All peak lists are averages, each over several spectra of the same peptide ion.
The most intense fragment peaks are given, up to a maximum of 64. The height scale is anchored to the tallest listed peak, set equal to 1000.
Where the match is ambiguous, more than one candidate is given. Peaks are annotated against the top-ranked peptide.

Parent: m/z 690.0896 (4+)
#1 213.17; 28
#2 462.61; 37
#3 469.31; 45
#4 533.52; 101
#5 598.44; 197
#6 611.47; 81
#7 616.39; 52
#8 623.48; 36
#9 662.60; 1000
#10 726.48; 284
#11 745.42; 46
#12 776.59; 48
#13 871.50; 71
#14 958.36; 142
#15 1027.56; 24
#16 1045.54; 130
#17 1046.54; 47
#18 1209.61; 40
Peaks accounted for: 1045.54 -> y_9 | 726.48 -> b_6 | 533.52 -> b_9 2+ +PEI | 662.60 -> b_11 2+ +EE | 871.50 -> b_22 3+ | 1027.56 -> y_9-H2O | 958.36 -> y_8 or b_16 2+ | 1046.54 -> y_9 iso1
ID: RLTAFHPEIEELIYSDVEN[Deamidated]SEHK
ID confidence: probable
PTMs: deamidation on N19
Formula: C122H185N31O42
Theoretical neutral mass: 2756.3293 Da
Share of listed intensity explained: 75%
Bonds covered: 5 of 22
Source protein: Sucrose synthase 1 (SH-1, P04712)
Position in protein: 537-559
Protein's organism: Zea mays
Order not shown by the fragments: R1-H6, P7-I9, L12-Y14, S15-H22

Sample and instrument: Source organism: Zea mays. The data were collected using HCD fragmentation. Fragment masses are of low resolution, good to about 0.5 m/z.